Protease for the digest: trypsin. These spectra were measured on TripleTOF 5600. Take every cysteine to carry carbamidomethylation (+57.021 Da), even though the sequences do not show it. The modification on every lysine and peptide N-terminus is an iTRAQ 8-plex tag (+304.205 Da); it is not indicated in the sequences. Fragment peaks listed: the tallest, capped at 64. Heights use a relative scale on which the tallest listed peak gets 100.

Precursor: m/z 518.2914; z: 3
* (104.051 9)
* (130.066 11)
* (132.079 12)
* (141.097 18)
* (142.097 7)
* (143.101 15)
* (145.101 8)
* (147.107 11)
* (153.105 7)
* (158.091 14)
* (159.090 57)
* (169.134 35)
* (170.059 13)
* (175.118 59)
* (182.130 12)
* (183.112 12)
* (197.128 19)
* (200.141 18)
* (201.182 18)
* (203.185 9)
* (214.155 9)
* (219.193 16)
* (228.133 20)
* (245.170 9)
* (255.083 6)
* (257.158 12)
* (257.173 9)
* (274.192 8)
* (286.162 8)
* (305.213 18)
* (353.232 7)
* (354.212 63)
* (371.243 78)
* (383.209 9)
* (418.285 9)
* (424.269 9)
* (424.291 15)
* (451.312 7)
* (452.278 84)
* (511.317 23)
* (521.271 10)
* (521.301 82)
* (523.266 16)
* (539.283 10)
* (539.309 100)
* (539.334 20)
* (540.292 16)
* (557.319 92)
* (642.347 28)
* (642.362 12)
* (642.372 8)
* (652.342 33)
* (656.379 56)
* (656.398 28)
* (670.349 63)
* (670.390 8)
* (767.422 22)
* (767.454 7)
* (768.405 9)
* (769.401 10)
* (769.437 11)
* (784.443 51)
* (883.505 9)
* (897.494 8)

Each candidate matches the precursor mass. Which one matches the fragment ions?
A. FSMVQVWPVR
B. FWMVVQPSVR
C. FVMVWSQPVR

Option A.

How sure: near certain, 99%
Marked peaks:
immonium M	104.05
y1-NH3	158.09
immonium W	159.09
internal-PV-CO	169.13
y1	175.12
internal-PV	197.13
internal-VQ	228.13
y2-NH3	257.16
y2	274.19
cleaved tag	305.21
y3-NH3	354.21
y3	371.24
internal-VWP	383.21
a1	424.29
b1	452.28
a2	511.32
b2-H2O	521.30
b2	539.31
y4-NH3	540.29
y4	557.32
a3	642.36
b3-H2O	652.34
y5	656.38
b3	670.35
y6-NH3	767.42
b4	769.44
y6	784.44
y7	883.51
b5	897.49